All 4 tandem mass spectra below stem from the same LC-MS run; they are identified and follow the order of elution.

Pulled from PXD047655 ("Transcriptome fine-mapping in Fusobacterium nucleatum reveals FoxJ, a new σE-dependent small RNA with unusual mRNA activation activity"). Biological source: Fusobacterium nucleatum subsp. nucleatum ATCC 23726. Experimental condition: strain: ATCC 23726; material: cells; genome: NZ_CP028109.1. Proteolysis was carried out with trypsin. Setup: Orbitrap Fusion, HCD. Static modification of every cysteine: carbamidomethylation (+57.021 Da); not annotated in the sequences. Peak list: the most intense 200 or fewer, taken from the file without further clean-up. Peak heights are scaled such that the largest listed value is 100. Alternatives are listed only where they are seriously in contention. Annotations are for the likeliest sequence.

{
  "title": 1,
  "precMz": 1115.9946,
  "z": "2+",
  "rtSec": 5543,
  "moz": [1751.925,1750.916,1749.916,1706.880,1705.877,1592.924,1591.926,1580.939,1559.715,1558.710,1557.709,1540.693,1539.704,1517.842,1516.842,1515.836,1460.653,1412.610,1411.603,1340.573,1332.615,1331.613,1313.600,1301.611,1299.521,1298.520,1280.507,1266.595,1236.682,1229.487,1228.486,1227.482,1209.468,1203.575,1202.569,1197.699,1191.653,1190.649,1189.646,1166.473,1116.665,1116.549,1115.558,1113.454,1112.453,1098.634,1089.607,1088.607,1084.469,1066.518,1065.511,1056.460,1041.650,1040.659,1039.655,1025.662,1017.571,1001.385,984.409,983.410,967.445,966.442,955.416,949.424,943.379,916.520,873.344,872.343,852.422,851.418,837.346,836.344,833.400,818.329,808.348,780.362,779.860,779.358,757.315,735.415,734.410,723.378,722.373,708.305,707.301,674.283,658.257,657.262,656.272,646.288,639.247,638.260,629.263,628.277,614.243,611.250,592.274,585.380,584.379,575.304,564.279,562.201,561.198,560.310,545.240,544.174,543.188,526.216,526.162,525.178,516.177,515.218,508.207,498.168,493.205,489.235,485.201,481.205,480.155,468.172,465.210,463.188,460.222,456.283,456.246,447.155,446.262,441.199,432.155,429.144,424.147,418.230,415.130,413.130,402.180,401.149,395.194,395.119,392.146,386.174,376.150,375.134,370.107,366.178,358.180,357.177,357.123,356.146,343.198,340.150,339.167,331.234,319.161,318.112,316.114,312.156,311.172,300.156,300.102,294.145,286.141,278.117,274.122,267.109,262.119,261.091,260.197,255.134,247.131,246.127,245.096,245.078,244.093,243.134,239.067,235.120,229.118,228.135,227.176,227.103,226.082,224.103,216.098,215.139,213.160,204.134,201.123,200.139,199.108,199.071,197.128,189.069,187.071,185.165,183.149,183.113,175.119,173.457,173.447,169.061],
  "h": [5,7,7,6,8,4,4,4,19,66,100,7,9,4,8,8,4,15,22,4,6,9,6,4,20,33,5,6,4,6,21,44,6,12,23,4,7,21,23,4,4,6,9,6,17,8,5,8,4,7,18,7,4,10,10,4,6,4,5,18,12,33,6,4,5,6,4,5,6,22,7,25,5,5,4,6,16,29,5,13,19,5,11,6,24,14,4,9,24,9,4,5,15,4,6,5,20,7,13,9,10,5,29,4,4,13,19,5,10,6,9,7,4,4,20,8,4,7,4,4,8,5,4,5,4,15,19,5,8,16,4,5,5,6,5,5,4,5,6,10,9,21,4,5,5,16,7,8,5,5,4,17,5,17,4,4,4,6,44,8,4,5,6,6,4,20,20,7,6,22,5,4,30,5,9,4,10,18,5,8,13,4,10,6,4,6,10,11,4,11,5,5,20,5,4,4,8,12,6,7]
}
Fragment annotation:
| m/z | ion |
|---|---|
| 260.197 | y2 |
| 331.234 | y3 |
| 446.262 | y4 |
| 575.304 | y5 |
| 722.373 | y6 |
| 851.418 | y7 |
| 966.442 | y8 |
| 1065.511 | y9 |
| 1202.569 | y10 |
| 1331.613 | y11 |
| 1460.653 | y12 |
| 1557.709 | y13 |
| 779.358 | y13^2 |
| 187.071 | b2 |
| 318.112 | b3 |
| 447.155 | b4 |
| 561.198 | b5 |
| 674.283 | b6 |
| 1166.473 | b10 |
| 833.400 | y7-H2O |
| 949.424 | y8-NH3 |
| 1313.600 | y11-H2O |
| 1539.704 | y13-H2O |
| 169.061 | b2-H2O |
| 300.102 | b3-H2O |
| 429.144 | b4-H2O |
| 543.188 | b5-H2O |
| 544.174 | b5-NH3 |
| 656.272 | b6-H2O |
| 657.262 | b6-NH3 |
| 646.288 | a6 |
| 300.156 | internal DAL |
| 316.114 | internal EDA |
| 339.167 | internal ENI-H2O |
| 356.146 | internal PEE |
| 357.123 | internal MEN-H2O |
| 357.177 | internal ENI |
| 366.178 | internal EHV |
| 375.134 | internal MEN |
| 392.146 | internal DEF |
| 432.155 | internal GMEN |
| 481.205 | internal EHVD |
| 493.205 | internal PEEH |
| 592.274 | internal PEEHV |
| 707.301 | internal PEEHVD |
| 358.180 | internal ENI isotope |
| 562.201 | b5 isotope |
| 708.305 | internal PEEHVD isotope |
| 723.378 | y6 isotope |
| 779.860 | y13^2 isotope |
| 780.362 | y13^2 2nd isotope |
| 852.422 | y7 isotope |
| 967.445 | y8 isotope |
| 1066.518 | y9 isotope |
| 1203.575 | y10 isotope |
| 1332.615 | y11 isotope |
| 1558.710 | y13 isotope |
| 1559.715 | y13 2nd isotope |
What it could be:
#1 EGMENIPEEHVDEFEDALK, 99%

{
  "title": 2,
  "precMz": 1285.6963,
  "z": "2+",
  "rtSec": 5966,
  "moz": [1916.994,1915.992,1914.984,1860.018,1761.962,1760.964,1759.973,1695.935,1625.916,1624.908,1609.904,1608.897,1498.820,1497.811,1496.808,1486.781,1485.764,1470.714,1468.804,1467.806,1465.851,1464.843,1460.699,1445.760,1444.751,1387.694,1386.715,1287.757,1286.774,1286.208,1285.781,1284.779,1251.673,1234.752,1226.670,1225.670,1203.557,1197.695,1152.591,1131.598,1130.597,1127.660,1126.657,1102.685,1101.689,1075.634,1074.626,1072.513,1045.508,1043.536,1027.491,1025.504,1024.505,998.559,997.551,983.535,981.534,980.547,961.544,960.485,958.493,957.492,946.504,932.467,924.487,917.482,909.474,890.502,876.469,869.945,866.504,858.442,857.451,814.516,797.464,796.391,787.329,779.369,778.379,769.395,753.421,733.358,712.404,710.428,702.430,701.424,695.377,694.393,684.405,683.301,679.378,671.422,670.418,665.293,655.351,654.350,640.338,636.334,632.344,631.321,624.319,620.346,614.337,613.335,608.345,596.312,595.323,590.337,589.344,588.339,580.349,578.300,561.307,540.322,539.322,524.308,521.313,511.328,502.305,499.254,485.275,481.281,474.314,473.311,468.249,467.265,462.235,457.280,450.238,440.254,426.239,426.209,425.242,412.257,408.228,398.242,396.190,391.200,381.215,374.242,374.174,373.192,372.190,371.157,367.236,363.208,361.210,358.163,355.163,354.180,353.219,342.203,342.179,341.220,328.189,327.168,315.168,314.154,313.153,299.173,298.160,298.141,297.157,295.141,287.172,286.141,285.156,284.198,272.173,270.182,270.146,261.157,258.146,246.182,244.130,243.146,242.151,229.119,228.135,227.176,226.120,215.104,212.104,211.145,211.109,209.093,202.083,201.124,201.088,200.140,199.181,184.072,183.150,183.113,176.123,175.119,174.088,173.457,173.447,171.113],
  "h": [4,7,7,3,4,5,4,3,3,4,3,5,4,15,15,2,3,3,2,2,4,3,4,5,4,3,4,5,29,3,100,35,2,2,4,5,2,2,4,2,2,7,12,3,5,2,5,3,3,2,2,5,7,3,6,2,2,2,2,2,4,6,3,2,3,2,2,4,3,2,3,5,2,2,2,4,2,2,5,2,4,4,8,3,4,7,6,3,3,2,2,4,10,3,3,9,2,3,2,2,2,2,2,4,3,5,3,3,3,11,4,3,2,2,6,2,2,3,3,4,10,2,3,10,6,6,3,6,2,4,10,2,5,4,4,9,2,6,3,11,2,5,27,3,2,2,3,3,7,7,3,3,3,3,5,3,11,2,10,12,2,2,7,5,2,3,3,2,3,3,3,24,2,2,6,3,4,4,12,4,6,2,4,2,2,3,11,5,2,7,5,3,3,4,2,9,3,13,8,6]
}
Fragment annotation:
| m/z | ion |
|---|---|
| 261.157 | y2 |
| 374.242 | y3 |
| 473.311 | y4 |
| 588.339 | y5 |
| 701.424 | y6 |
| 814.516 | y7 |
| 1126.657 | y10 |
| 1197.695 | y11 |
| 1496.808 | y14 |
| 1624.908 | y15 |
| 1695.935 | y16 |
| 202.083 | b2 |
| 315.168 | b3 |
| 372.190 | b4 |
| 485.275 | b5 |
| 613.335 | b6 |
| 712.404 | b7 |
| 946.504 | b9 |
| 1444.751 | b14 |
| 243.146 | y2-H2O |
| 244.130 | y2-NH3 |
| 184.072 | b2-H2O |
| 297.157 | b3-H2O |
| 298.141 | b3-NH3 |
| 354.180 | b4-H2O |
| 355.163 | b4-NH3 |
| 467.265 | b5-H2O |
| 468.249 | b5-NH3 |
| 595.323 | b6-H2O |
| 596.312 | b6-NH3 |
| 694.393 | b7-H2O |
| 695.377 | b7-NH3 |
| 857.451 | b8-H2O |
| 858.442 | b8-NH3 |
| 869.945 | b17-H2O^2 |
| 174.088 | a2 |
| 287.172 | a3 |
| 457.280 | a5 |
| 684.405 | a7 |
| 258.146 | internal SIG |
| 284.198 | internal IGI |
| 295.141 | internal PNT-H2O |
| 299.173 | internal GIQ |
| 313.153 | internal PNT |
| 328.189 | internal IDV |
| 341.220 | internal IQV |
| 342.203 | internal IID |
| 363.208 | internal YAK |
| 371.157 | internal PDSA |
| 391.200 | internal QVY |
| 398.242 | internal GIQV |
| 412.257 | internal IGIQ |
| 426.239 | internal PNTI |
| 462.235 | internal QVYA |
| 539.322 | internal PNTII |
| 654.350 | internal PNTIID |
| 298.160 | b3-H2O isotope |
| 314.154 | internal PNT isotope |
| 373.192 | b4 isotope |
| 474.314 | y4 isotope |
| 540.322 | internal PNTII isotope |
| 589.344 | y5 isotope |
| 614.337 | b6 isotope |
| 655.351 | internal PNTIID isotope |
| 702.430 | y6 isotope |
| 1127.660 | y10 isotope |
| 1445.760 | b14 isotope |
| 1497.811 | y14 isotope |
| 1498.820 | y14 2nd isotope |
| 1625.916 | y15 isotope |
What it could be:
#1 NSIGIQVYAKPDSAPNTIIDVINK, 99%

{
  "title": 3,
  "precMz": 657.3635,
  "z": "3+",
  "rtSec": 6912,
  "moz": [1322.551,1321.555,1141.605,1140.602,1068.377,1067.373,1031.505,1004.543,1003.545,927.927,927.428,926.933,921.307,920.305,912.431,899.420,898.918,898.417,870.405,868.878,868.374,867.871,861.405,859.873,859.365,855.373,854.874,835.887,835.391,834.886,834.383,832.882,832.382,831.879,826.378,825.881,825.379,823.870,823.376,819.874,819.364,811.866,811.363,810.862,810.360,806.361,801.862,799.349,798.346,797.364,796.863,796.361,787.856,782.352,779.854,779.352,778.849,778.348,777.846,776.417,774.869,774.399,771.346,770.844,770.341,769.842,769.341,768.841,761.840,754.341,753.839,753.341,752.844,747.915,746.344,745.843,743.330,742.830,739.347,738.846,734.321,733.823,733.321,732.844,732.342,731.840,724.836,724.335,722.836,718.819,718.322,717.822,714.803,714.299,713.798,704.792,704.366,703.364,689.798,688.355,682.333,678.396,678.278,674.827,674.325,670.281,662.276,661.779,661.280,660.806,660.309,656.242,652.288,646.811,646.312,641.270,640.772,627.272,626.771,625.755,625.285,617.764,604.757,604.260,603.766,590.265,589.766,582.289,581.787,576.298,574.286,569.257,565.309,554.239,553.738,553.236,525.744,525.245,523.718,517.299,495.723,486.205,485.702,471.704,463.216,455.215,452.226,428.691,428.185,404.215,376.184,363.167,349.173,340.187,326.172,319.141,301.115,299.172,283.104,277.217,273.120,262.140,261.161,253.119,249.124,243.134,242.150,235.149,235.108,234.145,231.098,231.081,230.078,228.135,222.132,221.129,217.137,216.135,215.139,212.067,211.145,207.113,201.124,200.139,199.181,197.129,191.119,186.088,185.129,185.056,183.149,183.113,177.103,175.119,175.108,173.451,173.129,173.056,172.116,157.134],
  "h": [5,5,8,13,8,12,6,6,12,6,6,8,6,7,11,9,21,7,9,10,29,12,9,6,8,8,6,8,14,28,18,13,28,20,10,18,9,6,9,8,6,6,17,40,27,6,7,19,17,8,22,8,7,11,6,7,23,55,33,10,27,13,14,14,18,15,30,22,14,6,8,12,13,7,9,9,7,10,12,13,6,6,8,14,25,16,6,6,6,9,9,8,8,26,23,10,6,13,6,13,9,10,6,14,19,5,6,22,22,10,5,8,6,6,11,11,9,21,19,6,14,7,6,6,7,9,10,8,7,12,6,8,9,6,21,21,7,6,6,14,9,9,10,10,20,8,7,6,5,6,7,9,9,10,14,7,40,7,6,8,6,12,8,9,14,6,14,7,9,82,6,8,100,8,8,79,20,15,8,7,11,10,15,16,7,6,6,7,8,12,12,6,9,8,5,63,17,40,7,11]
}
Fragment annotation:
| m/z | ion |
|---|---|
| 262.140 | y2 |
| 376.184 | y3 |
| 463.216 | y4 |
| 576.298 | y5 |
| 1003.545 | y9 |
| 1140.602 | y10 |
| 747.915 | y14^2 |
| 249.124 | b2 |
| 363.167 | b3 |
| 221.129 | a2 |
| 222.132 | a2 isotope |
| 1004.543 | y9 isotope |
| 1141.605 | y10 isotope |
What it could be:
#1 TFNLAGLIHSNIIISNDK, 90%

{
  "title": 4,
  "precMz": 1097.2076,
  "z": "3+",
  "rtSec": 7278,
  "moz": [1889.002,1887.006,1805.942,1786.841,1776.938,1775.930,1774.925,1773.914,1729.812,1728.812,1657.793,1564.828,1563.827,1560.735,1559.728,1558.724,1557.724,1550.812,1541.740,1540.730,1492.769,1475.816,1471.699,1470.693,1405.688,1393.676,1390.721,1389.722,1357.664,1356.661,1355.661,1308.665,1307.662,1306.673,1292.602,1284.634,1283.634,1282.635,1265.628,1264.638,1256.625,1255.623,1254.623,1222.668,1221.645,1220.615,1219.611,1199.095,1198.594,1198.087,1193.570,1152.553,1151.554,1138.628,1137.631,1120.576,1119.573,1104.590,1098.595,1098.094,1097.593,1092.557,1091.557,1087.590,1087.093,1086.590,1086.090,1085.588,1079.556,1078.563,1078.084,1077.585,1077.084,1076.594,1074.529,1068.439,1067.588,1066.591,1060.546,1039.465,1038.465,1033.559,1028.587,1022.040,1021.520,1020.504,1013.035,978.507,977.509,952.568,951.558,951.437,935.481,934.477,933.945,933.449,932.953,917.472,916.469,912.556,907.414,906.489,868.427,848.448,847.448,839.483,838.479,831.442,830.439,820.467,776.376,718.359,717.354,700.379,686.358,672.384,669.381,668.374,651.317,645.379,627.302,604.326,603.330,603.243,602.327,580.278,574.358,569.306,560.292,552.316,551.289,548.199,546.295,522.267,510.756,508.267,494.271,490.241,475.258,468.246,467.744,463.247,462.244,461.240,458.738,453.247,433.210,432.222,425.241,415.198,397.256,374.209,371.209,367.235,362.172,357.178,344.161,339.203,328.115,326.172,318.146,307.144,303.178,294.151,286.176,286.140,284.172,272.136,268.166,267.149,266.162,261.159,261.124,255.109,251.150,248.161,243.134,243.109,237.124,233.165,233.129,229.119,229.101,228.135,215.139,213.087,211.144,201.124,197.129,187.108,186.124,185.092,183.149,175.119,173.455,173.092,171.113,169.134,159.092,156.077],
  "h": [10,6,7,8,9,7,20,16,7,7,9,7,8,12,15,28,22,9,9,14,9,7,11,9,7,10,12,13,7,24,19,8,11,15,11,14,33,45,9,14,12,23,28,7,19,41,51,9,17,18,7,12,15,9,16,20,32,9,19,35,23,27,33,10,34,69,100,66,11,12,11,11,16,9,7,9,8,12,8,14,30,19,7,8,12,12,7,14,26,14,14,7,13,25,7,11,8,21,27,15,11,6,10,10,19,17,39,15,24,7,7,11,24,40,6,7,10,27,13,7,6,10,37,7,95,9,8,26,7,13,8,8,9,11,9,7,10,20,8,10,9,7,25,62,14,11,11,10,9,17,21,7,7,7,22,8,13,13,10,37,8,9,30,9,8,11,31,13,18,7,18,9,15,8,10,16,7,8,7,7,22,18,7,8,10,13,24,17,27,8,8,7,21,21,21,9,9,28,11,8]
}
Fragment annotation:
| m/z | ion |
|---|---|
| 175.119 | y1 |
| 303.178 | y2 |
| 432.222 | y3 |
| 602.327 | y5 |
| 717.354 | y6 |
| 830.439 | y7 |
| 977.509 | y8 |
| 1091.557 | y9 |
| 1254.623 | y10 |
| 1355.661 | y11 |
| 1470.693 | y12 |
| 211.144 | b2 |
| 374.209 | b3 |
| 475.258 | b4 |
| 546.295 | b5 |
| 1151.554 | b11 |
| 415.198 | y3-NH3 |
| 1074.529 | y9-NH3 |
| 183.149 | a2 |
| 243.109 | internal AGN |
| 286.140 | internal STP |
| 344.161 | internal PYT-H2O |
| 362.172 | internal PYT |
| 433.210 | internal PYTA |
| 580.278 | internal PYTAF |
| 651.317 | internal PYTAFA |
| 603.330 | y5 isotope |
| 718.359 | y6 isotope |
| 831.442 | y7 isotope |
| 978.507 | y8 isotope |
| 1092.557 | y9 isotope |
| 1152.553 | b11 isotope |
| 1255.623 | y10 isotope |
| 1256.625 | y10 2nd isotope |
| 1356.661 | y11 isotope |
| 1357.664 | y11 2nd isotope |
| 1471.699 | y12 isotope |
What it could be:
#1 IPYTAFAGNESTPVDKKDTYNFLDGLEQR, 99%